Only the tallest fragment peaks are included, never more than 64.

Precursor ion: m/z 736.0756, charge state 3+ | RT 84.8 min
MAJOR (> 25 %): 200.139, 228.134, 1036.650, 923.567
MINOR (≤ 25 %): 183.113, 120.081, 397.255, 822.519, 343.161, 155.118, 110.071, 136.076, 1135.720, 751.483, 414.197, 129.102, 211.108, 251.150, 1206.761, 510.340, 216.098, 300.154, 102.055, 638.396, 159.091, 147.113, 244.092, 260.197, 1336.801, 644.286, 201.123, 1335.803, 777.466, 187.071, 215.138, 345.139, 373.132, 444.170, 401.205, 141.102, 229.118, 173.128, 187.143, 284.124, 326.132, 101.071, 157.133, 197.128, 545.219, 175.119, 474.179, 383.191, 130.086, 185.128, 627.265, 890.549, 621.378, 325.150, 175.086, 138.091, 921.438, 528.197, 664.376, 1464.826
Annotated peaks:
* 147.113 = y1
* 260.197 = y2
* 397.255 = y3
* 510.340 = y4
* 638.396 = y5
* 751.483 = y6
* 822.519 = y7
* 923.567 = y8
* 1036.650 = y9
* 1135.720 = y10
* 1206.761 = y11
* 1335.803 = y12
* 228.134 = b2
* 343.161 = b3
* 414.197 = b4
* 129.102 = y1-H2O
* 130.086 = y1-NH3
* 621.378 = y5-NH3
* 211.108 = b2-NH3
* 325.150 = b3-H2O
* 326.132 = b3-NH3
* 200.139 = a2
* 157.133 = int(AL-CO)
* 185.128 = int(AL)
* 187.071 = int(DA)
* 187.143 = int(LT-CO)
* 197.128 = int(LT-H2O)
* 201.123 = int(LD-CO)
* 215.138 = int(LT)
* 216.098 = int(TN)
* 229.118 = int(LD)
* 244.092 = int(NE)
* 251.150 = int(LH)
* 300.154 = int(LDA)
* 345.139 = int(TNE)
* 373.132 = int(NEE)
* 401.205 = int(DALT)
* 444.170 = int(NEEA)
* 101.071 = Q immonium
* 102.055 = E immonium
* 110.071 = H immonium
* 1336.801 = y12 iso1
Peptide: NLDALTNEEAVLTALQLHLK, 99%
Mods: none
Formula: C97H164N26O32
Mass error: +2.0 ppm
Bonds covered: 15 of 19
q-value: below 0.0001
Order not fixed by the main ion series: N1-L2, L5-E8

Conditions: Sampled organism(s): Drosophila melanogaster. The protease used was trypsin. Acquisition: HCD on Q Exactive.